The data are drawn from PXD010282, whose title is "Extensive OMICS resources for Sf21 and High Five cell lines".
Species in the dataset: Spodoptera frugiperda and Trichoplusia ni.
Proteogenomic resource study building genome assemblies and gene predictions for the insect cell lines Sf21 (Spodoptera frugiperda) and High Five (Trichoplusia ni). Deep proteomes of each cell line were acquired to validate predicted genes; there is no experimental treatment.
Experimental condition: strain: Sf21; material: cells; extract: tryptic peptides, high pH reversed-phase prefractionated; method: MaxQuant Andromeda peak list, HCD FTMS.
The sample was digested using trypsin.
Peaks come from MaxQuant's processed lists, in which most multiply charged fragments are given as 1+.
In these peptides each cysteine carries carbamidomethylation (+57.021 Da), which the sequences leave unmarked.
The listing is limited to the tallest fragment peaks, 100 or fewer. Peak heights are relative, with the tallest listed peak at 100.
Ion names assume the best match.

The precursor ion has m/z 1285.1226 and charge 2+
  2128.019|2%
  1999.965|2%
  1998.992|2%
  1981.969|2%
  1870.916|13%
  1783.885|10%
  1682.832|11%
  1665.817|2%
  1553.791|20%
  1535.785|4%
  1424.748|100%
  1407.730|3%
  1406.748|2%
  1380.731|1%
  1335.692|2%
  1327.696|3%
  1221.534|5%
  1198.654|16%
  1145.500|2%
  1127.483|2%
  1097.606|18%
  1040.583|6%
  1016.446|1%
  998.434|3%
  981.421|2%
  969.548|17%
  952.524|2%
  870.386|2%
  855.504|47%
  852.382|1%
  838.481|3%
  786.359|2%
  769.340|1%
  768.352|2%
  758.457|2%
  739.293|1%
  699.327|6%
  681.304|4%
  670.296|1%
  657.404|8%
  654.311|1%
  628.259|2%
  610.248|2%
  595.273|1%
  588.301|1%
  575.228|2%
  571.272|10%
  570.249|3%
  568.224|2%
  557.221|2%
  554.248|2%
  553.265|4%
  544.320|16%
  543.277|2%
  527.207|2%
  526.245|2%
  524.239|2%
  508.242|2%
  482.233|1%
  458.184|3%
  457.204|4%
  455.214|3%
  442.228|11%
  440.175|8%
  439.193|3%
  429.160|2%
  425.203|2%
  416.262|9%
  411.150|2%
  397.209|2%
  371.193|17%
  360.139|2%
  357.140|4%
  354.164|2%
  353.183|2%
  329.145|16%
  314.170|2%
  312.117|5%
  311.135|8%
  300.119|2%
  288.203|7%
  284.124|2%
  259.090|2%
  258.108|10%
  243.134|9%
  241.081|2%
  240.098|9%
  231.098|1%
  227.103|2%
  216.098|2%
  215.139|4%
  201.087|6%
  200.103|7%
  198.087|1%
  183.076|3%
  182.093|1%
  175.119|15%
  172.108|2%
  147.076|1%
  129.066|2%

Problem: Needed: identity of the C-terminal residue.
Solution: R, arginine.

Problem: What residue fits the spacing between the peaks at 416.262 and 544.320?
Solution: Measured gap 128.058 versus residue mass 128.059: a match to glutamine (Q).

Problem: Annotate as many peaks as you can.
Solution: 175.119 = y1 | 288.203 = y2 | 416.262 = y3 | 544.320 = y4 | 657.404 = y5 | 758.457 = y6 | 855.504 = y7 | 969.548 = y8 | 1040.583 = y9 | 1097.606 = y10 | 1198.654 = y11 | 1327.696 = y12 | 1424.748 = y13 | 1553.791 = y14 | 1682.832 = y15 | 1783.885 = y16 | 1870.916 = y17 | 2128.019 = y19 | 243.134 = b2 | 371.193 = b3 | 442.228 = b4 | 571.272 = b5 | 699.327 = b6 | 786.359 = b7 | 1016.446 = b9 | 1145.500 = b10 | 838.481 = y7-NH3 | 952.524 = y8-NH3 | 1406.748 = y13-H2O | 1407.730 = y13-NH3 | 1535.785 = y14-H2O | 1665.817 = y15-NH3 | 353.183 = b3-H2O | 354.164 = b3-NH3 | 425.203 = b4-NH3 | 553.265 = b5-H2O | 554.248 = b5-NH3 | 768.352 = b7-H2O | 769.340 = b7-NH3 | 870.386 = b8-NH3 | 998.434 = b9-H2O | 1127.483 = b10-H2O | 215.139 = a2 | 543.277 = a5 | 129.066 = internal GA | 172.108 = internal QA-CO | 183.076 = internal AE-H2O | 198.087 = internal QS-H2O | 200.103 = internal QA | 201.087 = internal AE | 216.098 = internal QS | 227.103 = internal EP | 231.098 = internal TE | 240.098 = internal EQ-H2O | 258.108 = internal EQ | 311.135 = internal EQA-H2O | 329.145 = internal EQA | 360.139 = internal TEE | 457.204 = internal QAEQ | 458.184 = internal EQAE | 570.249 = internal PETGAN

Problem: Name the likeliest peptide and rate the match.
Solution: {"LEQAEQSTEEPETGANPTLQQIR": "99%"}

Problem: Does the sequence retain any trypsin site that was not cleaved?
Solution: Missed cleavages: none.

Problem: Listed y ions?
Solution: y1, y2, y3, y4, y5, y6, y7, y8, y9, y10, y11, y12, y13, y14, y15, y16, y17 and y19.

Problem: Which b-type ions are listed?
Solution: b2, b3, b4, b5, b6, b7, b9 and b10.